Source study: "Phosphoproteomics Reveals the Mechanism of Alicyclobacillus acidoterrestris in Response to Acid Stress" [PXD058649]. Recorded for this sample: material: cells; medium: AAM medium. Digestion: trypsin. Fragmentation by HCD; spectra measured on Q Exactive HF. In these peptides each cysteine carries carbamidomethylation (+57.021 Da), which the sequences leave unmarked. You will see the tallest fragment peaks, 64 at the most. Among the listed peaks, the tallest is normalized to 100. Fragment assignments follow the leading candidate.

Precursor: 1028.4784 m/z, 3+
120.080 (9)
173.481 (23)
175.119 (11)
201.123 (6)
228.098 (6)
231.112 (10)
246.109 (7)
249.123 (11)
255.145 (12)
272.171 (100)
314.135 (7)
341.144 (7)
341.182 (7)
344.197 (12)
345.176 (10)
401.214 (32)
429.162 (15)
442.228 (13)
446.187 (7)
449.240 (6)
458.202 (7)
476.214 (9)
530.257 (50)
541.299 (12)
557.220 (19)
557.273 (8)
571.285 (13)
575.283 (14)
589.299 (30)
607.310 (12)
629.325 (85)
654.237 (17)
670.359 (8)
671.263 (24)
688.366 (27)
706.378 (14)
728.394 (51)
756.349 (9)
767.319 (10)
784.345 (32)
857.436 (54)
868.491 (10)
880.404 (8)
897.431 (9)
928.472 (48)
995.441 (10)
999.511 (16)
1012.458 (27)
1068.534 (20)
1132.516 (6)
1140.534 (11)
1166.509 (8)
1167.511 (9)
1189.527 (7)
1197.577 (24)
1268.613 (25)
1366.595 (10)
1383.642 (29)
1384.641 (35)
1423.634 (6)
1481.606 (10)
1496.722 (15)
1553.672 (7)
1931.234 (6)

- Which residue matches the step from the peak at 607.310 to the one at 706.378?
  The spacing of 99.068 matches valine (V), whose residue mass is 99.068.

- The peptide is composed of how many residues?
  It contains 28 residues.

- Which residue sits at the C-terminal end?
  R = arginine.

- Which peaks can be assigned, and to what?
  [(120.080, "F immonium"), (175.119, "y1"), (201.123, "internal IS"), (228.098, "internal SSA-H2O"), (231.112, "b2-H2O"), (246.109, "internal SSA"), (249.123, "b2"), (255.145, "y2-NH3"), (272.171, "y2"), (314.135, "internal PTD"), (344.197, "b3-H2O"), (345.176, "internal SSAV"), (401.214, "y3"), (429.162, "internal PTDD"), (449.240, "b4"), (530.257, "y4"), (557.220, "internal PTDDQ"), (589.299, "b6-H2O"), (607.310, "b6"), (629.325, "y5"), (671.263, "internal PTDDQN"), (688.366, "b7-H2O"), (706.378, "b7"), (728.394, "y6"), (857.436, "y7"), (928.472, "y8"), (999.511, "y9"), (1068.534, "y10-H3PO4"), (1140.534, "y21-H3PO4++"), (1166.509, "y10"), (1167.511, "y10 iso1"), (1189.527, "y21++"), (1197.577, "y11-H3PO4"), (1268.613, "y12-H3PO4"), (1366.595, "y12"), (1383.642, "y13-H3PO4"), (1384.641, "y13-H3PO4 iso1"), (1481.606, "y13"), (1496.722, "y14-H3PO4")]

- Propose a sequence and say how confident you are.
  FTISSAVPTDDQNLLDAES[+79.9663]AAEVVEEPR (99%)

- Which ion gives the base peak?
  The peak at m/z 272.171 is y2: the last 2 residues (PR), charge 1+.